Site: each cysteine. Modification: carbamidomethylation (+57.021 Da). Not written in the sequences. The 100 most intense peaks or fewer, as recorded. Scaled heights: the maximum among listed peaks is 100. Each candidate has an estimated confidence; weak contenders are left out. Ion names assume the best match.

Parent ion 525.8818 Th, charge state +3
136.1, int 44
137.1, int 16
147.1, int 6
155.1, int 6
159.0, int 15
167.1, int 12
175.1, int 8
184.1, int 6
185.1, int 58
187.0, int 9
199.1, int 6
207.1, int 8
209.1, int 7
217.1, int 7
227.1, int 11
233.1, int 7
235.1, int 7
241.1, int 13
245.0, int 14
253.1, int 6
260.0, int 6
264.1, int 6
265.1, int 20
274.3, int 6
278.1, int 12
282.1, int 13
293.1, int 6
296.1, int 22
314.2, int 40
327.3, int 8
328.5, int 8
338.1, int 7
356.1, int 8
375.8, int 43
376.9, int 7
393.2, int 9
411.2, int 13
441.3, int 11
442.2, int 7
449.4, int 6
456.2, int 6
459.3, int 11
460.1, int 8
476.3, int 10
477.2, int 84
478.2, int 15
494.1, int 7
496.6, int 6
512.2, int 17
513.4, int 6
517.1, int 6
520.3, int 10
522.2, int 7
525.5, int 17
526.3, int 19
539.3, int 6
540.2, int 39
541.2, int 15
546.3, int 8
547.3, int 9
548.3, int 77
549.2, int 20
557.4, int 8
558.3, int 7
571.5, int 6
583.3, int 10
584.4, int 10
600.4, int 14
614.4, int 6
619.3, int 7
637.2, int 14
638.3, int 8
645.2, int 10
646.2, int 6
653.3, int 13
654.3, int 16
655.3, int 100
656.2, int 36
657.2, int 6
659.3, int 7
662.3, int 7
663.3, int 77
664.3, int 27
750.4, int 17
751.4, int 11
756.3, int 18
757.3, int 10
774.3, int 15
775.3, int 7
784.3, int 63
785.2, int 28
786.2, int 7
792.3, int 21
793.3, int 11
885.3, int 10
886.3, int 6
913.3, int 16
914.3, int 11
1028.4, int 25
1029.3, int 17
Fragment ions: 185.1 y1, 314.2 y2, 477.2 y3, 548.3 y4, 663.3 y5, 792.3 y6, 583.3 y9++, 282.1 b2, 411.2 b3, 540.2 b4, 655.3 b5, 784.3 b6, 913.3 b7, 1028.4 b8, 167.1 y1-H2O, 296.1 y2-H2O, 645.2 y5-H2O, 264.1 b2-H2O, 265.1 b2-NH3, 522.2 b4-H2O, 637.2 b5-H2O, 512.2 a4, 136.1 imm(Y), 478.2 y3 isotope, 541.2 b4 isotope, 549.2 y4 isotope, 656.2 b5 isotope, 664.3 y5 isotope, 785.2 b6 isotope, 793.3 y6 isotope, 914.3 b7 isotope, 1029.3 b8 isotope
Top candidate: DR[+10.0083]EEDEEDAYER[+10.0083] 99%
Modifications: a heavy SILAC label on R2 and a heavy SILAC label on R12; Molecular formula: C49[13C]12H90N10[15N]8O30; Monoisotopic mass: 1574.6236 Da; Mass error: +0.0 ppm; Share of listed intensity explained: 60%; Source protein: RNA-binding protein 25 (RBM25, P49756); Location: 432-443; Organism: Homo sapiens; Observed mass: 1574.624 Da

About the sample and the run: Taxon: Homo sapiens. Instrument used: Orbitrap Fusion. Expect fragment mass errors of up to 0.5 m/z.